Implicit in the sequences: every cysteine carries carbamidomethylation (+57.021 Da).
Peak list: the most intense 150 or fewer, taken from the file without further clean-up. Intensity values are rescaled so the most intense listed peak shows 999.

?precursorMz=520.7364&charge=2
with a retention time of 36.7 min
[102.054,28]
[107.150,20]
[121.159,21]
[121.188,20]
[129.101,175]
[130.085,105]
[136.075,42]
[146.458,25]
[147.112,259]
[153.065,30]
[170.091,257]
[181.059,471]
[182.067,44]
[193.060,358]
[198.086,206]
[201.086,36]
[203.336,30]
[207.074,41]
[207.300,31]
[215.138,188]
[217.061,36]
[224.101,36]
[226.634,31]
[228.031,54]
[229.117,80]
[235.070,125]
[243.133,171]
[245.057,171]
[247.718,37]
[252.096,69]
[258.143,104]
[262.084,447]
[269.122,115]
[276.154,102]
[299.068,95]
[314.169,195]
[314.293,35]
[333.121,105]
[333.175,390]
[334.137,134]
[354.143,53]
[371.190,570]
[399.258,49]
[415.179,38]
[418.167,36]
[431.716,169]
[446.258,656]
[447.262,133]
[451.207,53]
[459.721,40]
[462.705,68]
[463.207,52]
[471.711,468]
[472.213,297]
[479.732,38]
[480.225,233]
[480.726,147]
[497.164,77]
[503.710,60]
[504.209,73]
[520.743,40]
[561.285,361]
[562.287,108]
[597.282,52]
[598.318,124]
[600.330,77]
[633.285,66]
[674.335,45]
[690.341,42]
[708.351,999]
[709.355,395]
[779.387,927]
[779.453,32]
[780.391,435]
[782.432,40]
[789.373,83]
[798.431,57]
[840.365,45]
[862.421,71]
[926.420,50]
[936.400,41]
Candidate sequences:
  NM[Oxidation]AFDLGEK - 99%
Molecular formula: C44H69N11O16S | Error: -6.0 ppm | Intensity explained: 54% | Cleavages seen: 8 of 8 | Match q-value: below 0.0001 | Precursor neutral mass: 1039.458 Da | Order taken from the database: none
Peak assignments:
102.054 → Imm-E
129.101 → y1-H2O
130.085 → y1-NH3
147.112 → y1
198.086 → b2-CH4SO
229.117 → int(DL)
245.057 → b2-NH3
258.143 → y2-H2O
262.084 → b2
269.122 → b3-CH4SO
276.154 → y2
333.121 → b3
333.175 → y3
334.137 → int(AFD)
415.179 → int(DLGE)
446.258 → y4
447.262 → y4+i
561.285 → y5
562.287 → y5+i
690.341 → y6-H2O
708.351 → y6
709.355 → y6+i
779.387 → y7
780.391 → y7+i
862.421 → y8-CH4SO
926.420 → y8

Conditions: The protease here was trypsin. The spectra come from Orbitrap Fusion Lumos, and fragmentation was by HCD.